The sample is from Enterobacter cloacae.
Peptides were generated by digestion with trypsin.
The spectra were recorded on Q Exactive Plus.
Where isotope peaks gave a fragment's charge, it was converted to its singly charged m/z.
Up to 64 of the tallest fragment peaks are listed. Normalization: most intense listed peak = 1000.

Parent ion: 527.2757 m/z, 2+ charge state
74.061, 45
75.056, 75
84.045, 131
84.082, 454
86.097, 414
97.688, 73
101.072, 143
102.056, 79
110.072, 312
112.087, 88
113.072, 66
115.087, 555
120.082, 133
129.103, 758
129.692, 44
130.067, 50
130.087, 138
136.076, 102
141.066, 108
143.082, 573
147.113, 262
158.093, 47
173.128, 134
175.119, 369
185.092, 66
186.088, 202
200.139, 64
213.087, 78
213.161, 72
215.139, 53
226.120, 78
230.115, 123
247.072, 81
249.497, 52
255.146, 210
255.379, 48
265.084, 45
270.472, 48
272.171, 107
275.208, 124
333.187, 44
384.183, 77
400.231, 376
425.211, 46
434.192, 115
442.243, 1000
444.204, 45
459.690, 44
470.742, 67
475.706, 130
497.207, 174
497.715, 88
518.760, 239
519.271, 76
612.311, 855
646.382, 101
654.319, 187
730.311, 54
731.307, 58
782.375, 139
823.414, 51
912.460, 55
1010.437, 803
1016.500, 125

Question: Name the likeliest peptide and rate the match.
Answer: RGLDPDQPR
Confidence: 0.98

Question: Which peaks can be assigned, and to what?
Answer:
m/z 175.12: y1
m/z 272.17: y2
m/z 400.23: y3
m/z 612.31: y5
m/z 442.24: b4
m/z 654.32: b6
m/z 782.38: b7
m/z 158.09: y1-NH3
m/z 255.15: y2-NH3
m/z 425.21: b4-NH3
m/z 518.76: precursor-NH3^2+
m/z 84.05: Imm-Q-NH3
m/z 86.10: Imm-L/I
m/z 101.07: Imm-Q
m/z 112.09: Imm-R-NH3

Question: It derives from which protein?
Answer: Molybdate ABC transporter ATP-binding protein ModF (modF, A0A7H8UML5), residues 252 to 260.

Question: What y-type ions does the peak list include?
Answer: y1, y2, y3 and y5.

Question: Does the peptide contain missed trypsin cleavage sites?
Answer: The missed-cleavage count is 1, with no cut after R1.

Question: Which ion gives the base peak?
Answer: The peak at m/z 442.243 comes from b4, that is, the first 4 residues (RGLD), charge 1+.